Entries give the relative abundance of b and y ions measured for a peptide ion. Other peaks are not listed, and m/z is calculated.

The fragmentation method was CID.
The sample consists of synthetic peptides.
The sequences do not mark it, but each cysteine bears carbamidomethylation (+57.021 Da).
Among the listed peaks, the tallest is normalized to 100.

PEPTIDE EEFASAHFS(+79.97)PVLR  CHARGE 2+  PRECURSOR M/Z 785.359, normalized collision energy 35
259.092 3 <b2+>
288.203 12 <y2+>
386.667 1 <b7++>
387.271 4 <y3+>
399.699 7 <y6++>
406.161 4 <b3+>
460.201 4 <b8++>
468.229 5 <y7++>
477.198 2 <b4+>
484.324 100 <y4+>
503.747 3 <y8++>
543.700 7 <b9++>
547.263 16 <y9++>
564.230 2 <b5+>
582.782 12 <y10++>
592.226 3 <b10++>
635.267 6 <b6+>
641.761 1 <b11++>
651.323 22 <y5+>
656.316 36 <y11++>
698.303 4 <b12++>
720.837 14 <y12++>
772.326 13 <b7+>
798.391 14 <y6+>
919.394 14 <b8+>
935.450 27 <y7+>
1006.487 12 <y8+>
1086.393 4 <b9+>
1093.519 13 <y9+>
1164.556 6 <y10+>
1183.446 2 <b10+>
1282.514 4 <b11+>
1311.625 3 <y11+>
1395.598 10 <b12+>
1440.667 3 <y12+>

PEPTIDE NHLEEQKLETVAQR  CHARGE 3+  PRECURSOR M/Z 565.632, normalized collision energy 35
175.119 4 <y1+>
252.109 48 <b2+>
287.669 2 <y5++>
303.178 8 <y2+>
312.143 2 <b5++>
365.193 24 <b3+>
374.215 36 <y3+>
408.732 6 <y7++>
440.220 6 <b7++>
473.283 44 <y4+>
494.236 16 <b4+>
496.762 32 <b8++>
536.809 23 <y9++>
561.283 1 <b9++>
574.331 63 <y5+>
601.330 19 <y10++>
611.807 12 <b10++>
623.278 31 <b5+>
661.341 18 <b11++>
665.852 89 <y11++>
696.859 5 <b12++>
703.373 77 <y6+>
722.394 100 <y12++>
751.337 35 <b6+>
760.889 6 <b13++>
790.923 3 <y13++>
816.457 51 <y7+>
879.432 22 <b7+>
944.552 3 <y8+>

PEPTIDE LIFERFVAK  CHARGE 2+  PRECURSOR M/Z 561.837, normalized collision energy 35
218.150 12 <y2+>
227.175 10 <b2+>
310.698 2 <y5++>
317.218 3 <y3+>
374.244 4 <b3+>
403.732 4 <b6++>
448.753 57 <y7++>
453.266 1 <b7++>
464.287 5 <y4+>
488.784 3 <b8++>
503.286 4 <b4+>
505.295 27 <y8++>
620.388 21 <y5+>
659.388 6 <b5+>
749.430 14 <y6+>
806.456 7 <b6+>
896.499 100 <y7+>
905.524 60 <b7+>
976.561 55 <b8+>
1009.583 3 <y8+>

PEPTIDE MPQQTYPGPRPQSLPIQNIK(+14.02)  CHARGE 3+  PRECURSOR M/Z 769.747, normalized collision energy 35
357.159 3 <b3+>
363.729 2 <y6++>
485.218 4 <b4+>
576.343 1 <y10++>
578.782 3 <b10++>
586.265 3 <b5+>
654.393 1 <y11++>
691.338 1 <b12++>
702.920 4 <y12++>
726.451 59 <y6+>
731.430 11 <y13++>
749.329 9 <b6+>
779.957 100 <y14++>
861.489 35 <y15++>
896.464 1 <b16++>
903.403 1 <b8+>
912.012 42 <y16++>
926.567 1 <y8+>
976.042 39 <y17++>
1040.071 26 <y18++>
1074.057 2 <b19++>
1088.597 10 <y19++>
1151.678 2 <y10+>